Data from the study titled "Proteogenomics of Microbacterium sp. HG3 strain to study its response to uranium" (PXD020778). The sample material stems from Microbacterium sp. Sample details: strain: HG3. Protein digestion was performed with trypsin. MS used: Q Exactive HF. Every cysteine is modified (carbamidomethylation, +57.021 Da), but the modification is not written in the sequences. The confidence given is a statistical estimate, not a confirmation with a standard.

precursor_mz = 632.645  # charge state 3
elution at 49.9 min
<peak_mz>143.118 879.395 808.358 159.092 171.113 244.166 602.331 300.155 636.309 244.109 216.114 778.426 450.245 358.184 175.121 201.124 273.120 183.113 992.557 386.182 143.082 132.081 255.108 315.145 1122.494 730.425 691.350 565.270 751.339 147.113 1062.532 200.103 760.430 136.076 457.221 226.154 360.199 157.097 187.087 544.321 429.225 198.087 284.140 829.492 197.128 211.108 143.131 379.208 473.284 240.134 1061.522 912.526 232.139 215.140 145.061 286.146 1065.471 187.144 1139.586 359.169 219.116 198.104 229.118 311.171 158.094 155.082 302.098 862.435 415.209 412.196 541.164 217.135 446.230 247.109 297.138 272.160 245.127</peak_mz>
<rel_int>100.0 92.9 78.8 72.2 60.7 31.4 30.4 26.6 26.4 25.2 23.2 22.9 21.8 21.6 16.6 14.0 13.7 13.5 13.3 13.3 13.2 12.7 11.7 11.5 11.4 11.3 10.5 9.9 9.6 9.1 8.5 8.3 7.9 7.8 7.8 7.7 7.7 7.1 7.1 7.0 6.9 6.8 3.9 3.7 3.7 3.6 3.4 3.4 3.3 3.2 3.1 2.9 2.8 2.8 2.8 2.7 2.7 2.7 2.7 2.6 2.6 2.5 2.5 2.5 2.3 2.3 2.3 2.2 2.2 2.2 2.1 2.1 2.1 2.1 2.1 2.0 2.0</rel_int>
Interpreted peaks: 147.11 y1; 244.17 y2; 602.33 y5; 730.43 y6; 829.49 y7; 1139.59 y9; 171.11 b2; 300.16 b3; 226.15 y2-H2O; 912.53 y8-CH4SO; 143.12 a2; 272.16 a3; 302.10 internal ADD; 359.17 internal PFN; 541.16 internal DDYM[Oxidation]; 136.08 imm Y
First choice: GLEVGADDYM[Oxidation]VKPFNPK
Probability correct: 99%
Elemental formula: C85H130N20O27S | Share of listed intensity explained: 30% | Cleavages seen: 8 of 16 | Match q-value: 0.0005 | Stretches of unproven order: G1-L2, V4-D8, Y9-M10, P13-N15
Probable co-eluting peptide: AAGWAGDADAFGR (2+), giving 143.08 b2; 175.12 y1; 200.10 b3; 232.14 y2; 379.21 y3; 386.18 b4; 450.25 y4; 457.22 b5; 565.27 y5; 636.31 y6; 751.34 y7; 808.36 y8; 879.40 y9; 1065.47 y10; 1122.49 y11